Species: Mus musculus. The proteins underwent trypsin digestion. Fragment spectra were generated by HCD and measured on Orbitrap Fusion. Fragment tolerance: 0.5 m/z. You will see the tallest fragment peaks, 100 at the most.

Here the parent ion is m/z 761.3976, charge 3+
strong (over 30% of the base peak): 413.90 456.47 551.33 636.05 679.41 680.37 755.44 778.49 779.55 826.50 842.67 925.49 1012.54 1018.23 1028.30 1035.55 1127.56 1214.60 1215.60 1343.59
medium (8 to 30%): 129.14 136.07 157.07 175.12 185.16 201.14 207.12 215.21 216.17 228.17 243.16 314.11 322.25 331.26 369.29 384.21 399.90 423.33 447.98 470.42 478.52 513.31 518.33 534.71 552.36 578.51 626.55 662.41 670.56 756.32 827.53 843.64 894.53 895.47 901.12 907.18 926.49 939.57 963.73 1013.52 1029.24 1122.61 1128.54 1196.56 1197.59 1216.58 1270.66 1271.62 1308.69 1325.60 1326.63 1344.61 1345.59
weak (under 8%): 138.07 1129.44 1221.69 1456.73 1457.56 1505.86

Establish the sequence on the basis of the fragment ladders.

The 3+ precursor at m/z 761.3976 corresponds to a neutral mass of 2281.171 Da.

The y series is read from the C-terminus and starts from water plus a proton (19.018):
y1 175.12: +156.10 = R
y2 322.25: +147.13 = F
y3 423.33: +101.08 = T
y4 551.33: +128.00 = K/Q
y5 679.41: +128.08 = K/Q
y6 778.49: +99.08 = V
y7 925.49: +147.00 = F
y8 1012.54: +87.05 = S
y9 1127.56: +115.02 = D
y10 1214.60: +87.04 = S
y11 1343.59: +128.99 = E
y12 1456.73: +113.14 = L/I
MH+ minus the last y ion: 825.45 = a gap of unknown composition

The b ions, taken from the N-terminus, build up from a proton (1.007):
b? 384.21: +383.20 = a gap of unknown composition
b? 513.31: +129.10 = E
b? 626.55: +113.24 = L/I
b? 826.50: +199.95 = maybe A + E, or C + P, or L/I + S, or T + V; order not shown
b? 939.57: +113.07 = L/I
b? 1270.66: +331.09 = a gap of unknown composition

These steps get as far as [383.20]EL[199.95]LESDSFV(K/Q)(K/Q)TFR, leaving the gaps open. I and L are not distinguished.

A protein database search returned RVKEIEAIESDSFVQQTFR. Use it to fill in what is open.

RVK weighs 383.264, for the gap of 383.20.
EA weighs 200.080, for the gap of 199.95.
Calculated mass 2281.170 Da; observed 2281.171 Da.

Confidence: high, 99%
Peak labels:
ion	m/z
y1	175.12
y2	322.25
y3	423.33
y4	551.33
y5	679.41
y6	778.49
y7	925.49
y8	1012.54
y9	1127.56
y10	1214.60
y11	1343.59
y12	1456.73
b3	384.21
b4	513.31
b5	626.55
b7	826.50
b7 2+	413.90
b8	939.57
b8 2+	470.42
b9 2+	534.71
b10 2+	578.51
b11	1270.66
b11 2+	636.05
y1-H2O	157.07
y5-NH3	662.41
y10-H2O	1196.56
y11-H2O	1325.60
a1	129.14
a2	228.17
b12-H2O 2+ or y17-H2O 3+	670.56
y4 13C	552.36
y5 13C	680.37
y6 13C	779.55
b7 13C	827.53
y7 13C	926.49
y8 13C	1013.52
y9 13C	1128.54
y10 13C	1215.60
b11 13C	1271.62
y11-H2O 13C	1326.63
y11 13C	1344.61
y12 13C	1457.56